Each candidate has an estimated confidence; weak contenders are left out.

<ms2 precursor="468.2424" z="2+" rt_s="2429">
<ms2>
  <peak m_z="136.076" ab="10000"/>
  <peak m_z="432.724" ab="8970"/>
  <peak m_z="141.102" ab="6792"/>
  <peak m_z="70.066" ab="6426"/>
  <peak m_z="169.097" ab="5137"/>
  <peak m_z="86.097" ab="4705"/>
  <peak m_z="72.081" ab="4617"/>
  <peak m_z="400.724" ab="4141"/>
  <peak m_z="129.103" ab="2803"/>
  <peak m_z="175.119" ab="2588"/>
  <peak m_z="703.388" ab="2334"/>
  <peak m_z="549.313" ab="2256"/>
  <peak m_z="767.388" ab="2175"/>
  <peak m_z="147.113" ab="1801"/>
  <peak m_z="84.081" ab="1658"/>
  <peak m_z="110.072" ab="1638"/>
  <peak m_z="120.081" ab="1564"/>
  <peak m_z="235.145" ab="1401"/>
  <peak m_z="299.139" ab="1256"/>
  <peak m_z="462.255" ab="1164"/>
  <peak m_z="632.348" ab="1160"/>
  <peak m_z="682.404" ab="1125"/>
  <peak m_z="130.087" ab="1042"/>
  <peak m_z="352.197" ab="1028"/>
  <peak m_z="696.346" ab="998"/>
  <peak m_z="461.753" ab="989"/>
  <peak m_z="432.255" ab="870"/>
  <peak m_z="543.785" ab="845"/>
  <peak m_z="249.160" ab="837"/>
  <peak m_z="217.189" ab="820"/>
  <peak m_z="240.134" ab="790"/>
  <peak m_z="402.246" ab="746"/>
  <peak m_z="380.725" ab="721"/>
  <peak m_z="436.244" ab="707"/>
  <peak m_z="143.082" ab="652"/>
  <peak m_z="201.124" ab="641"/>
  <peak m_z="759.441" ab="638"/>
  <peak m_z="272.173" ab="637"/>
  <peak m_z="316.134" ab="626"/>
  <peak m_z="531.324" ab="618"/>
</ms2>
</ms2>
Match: APAM(ox)FNIR
Posterior probability: 99%
Competing matches: none close
Modifications: oxidation on M4; Molecular formula: C41H66N12O11S; Calculated monoisotopic mass: 934.4695 Da; Precursor mass error: +0.8 ppm; Share of listed intensity explained: 58%; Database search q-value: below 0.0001; Measured neutral mass: 934.470 Da; Order not fixed by the main ion series: N6-I7
Identified fragments:
432.72 y7²⁺
141.10 a2
70.07 Imm-P
169.10 b2
86.10 Imm-L/I
400.72 y7-CH4SO²⁺
175.12 y1
703.39 y6-CH4SO
549.31 y4
767.39 y6
120.08 Imm-F
632.35 y5-CH4SO
696.35 y5
240.13 b3
402.25 y3
436.24 parent-CH4SO²⁺
316.13 internal PAM(ox)

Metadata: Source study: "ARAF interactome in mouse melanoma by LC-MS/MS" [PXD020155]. The sample was prepared from Mus musculus. Conditions of this sample: strain: NRAS-mutated mouse melanoma cells; material: cultured melanoma cells; medium: HAM F-12 with 10% fetal bovine serum; extract: anti-ARAF immunoprecipitation, on-bead tryptic digest. Protein cleavage by trypsin. Peptides were fragmented with HCD and the spectra were recorded on Q Exactive HF-X.